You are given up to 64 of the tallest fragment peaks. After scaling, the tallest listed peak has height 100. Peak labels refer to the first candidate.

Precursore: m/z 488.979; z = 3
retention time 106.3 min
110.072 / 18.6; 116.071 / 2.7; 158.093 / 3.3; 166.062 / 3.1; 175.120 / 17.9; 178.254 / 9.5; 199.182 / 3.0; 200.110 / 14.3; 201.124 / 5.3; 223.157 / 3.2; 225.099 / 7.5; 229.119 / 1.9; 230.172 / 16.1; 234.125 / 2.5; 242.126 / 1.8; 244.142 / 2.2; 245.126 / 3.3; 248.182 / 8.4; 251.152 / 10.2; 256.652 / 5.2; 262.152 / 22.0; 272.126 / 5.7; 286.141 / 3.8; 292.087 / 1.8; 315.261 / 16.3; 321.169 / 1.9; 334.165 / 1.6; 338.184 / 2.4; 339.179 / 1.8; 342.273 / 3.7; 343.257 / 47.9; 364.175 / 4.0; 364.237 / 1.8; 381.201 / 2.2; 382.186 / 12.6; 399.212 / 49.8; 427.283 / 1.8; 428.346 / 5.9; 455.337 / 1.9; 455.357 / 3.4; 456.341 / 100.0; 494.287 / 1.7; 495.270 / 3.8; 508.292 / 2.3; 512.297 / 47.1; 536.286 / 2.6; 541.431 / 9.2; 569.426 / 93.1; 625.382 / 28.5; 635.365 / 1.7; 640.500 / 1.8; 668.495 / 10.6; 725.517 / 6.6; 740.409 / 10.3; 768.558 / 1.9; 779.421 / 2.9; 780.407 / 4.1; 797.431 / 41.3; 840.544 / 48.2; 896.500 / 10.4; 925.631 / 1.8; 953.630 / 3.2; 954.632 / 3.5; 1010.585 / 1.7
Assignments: 175.120 -> y1+ +R, 262.152 -> y2+ +S, 399.212 -> y3+ +H, 200.110 -> y3++, 512.297 -> y4+ +L, 256.652 -> y4++, 625.382 -> y5+ +I, 740.409 -> y6+ +D, 797.431 -> y7+ +G, 896.500 -> y8+ +V, 343.257 -> b1+ +[+229.1629]-I, 456.341 -> b2+ +L, 569.426 -> b3+ +L, 668.495 -> b4+ +V, 725.517 -> b5+ +G, 840.544 -> b6+ +D, 953.630 -> b7+ +I, 158.093 -> y1-NH3+, 244.142 -> y2-H2O+, 245.126 -> y2-NH3+, 381.201 -> y3-H2O+, 382.186 -> y3-NH3+, 494.287 -> y4-H2O+, 495.270 -> y4-NH3+, 779.421 -> y7-H2O+, 780.407 -> y7-NH3+, 315.261 -> a1+, 428.346 -> a2+, 541.431 -> a3+, 640.500 -> a4+, 925.631 -> a7+, 201.124 -> internal DI-CO, 223.157 -> internal LH-CO, 225.099 -> internal HS, 229.119 -> internal DI, 251.152 -> internal LH, 272.126 -> internal VGD, 286.141 -> internal GDI, 338.184 -> internal LHS, 364.237 -> internal ILH, 110.072 -> imm H, 230.172 -> whole tag, 954.632 -> b7+ isotope
What it could be:
1. [+229.1629]-ILLVGDILHSR (confident)
Share of listed intensity explained: 92%; Protein: Aspartate carbamoyltransferase catalytic subunit (pyrB, B8FT13); Organism: Desulfitobacterium hafniense; Measured neutral mass: 1463.915 Da; Order not shown by the fragments: none

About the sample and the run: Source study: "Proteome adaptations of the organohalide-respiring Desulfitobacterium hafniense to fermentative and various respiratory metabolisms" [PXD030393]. Species of origin: Desulfitobacterium hafniense DCB-2. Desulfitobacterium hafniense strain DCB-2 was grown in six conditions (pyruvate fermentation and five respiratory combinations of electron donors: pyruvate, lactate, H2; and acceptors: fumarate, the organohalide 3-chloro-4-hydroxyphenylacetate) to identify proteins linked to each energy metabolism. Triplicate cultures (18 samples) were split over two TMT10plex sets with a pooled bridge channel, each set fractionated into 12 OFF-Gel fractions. Conditions of this sample: strain: DCB-2; material: cells; extract: OFF-Gel peptide fraction; fraction: 10. Cleaved with trypsin. Instrument: Orbitrap Fusion Lumos; fragmentation: HCD.